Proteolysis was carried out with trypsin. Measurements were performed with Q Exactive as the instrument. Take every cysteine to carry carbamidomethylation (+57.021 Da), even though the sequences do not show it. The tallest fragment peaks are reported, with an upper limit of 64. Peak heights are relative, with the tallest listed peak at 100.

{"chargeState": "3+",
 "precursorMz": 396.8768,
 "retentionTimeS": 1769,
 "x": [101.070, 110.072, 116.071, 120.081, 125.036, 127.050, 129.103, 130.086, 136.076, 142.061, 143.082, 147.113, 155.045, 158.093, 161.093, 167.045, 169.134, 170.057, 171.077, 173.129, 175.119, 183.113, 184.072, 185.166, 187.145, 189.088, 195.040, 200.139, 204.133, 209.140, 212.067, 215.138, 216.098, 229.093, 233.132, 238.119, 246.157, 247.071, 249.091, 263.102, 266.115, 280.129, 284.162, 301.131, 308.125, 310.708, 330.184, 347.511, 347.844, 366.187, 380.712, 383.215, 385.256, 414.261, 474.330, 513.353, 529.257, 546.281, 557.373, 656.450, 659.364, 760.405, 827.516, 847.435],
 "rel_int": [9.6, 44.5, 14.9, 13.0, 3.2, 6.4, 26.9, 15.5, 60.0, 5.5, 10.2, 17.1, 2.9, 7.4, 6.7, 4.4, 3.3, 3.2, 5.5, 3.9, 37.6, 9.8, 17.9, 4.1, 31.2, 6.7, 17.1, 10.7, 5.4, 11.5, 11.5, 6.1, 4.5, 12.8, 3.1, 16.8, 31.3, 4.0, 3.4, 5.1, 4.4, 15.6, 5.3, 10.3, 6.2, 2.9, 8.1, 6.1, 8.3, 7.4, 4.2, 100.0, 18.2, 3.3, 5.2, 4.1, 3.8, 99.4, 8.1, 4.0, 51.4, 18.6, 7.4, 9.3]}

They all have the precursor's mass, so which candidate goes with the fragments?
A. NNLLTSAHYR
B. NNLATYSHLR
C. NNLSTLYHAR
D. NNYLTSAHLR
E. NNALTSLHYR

Answer: C
Match counts for b and y ions: 4 for A, 3 for B, 10 for C, 2 for D and 2 for E.

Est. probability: 99%
Identified fragments:
  110.072 immonium H
  136.076 immonium Y
  158.093 y1-NH3
  161.093 int ST-CO
  171.077 int ST-H2O
  175.119 y1
  187.145 int TL-CO
  189.088 int ST
  212.067 b2-NH3
  215.138 int TL
  229.093 b2
  246.157 y2
  301.131 int YH
  330.184 y5²⁺
  366.187 y3-NH3
  380.712 y6²⁺
  383.215 y3
  529.257 y4-NH3
  546.281 y4
  659.364 y5
  760.405 y6
  847.435 y7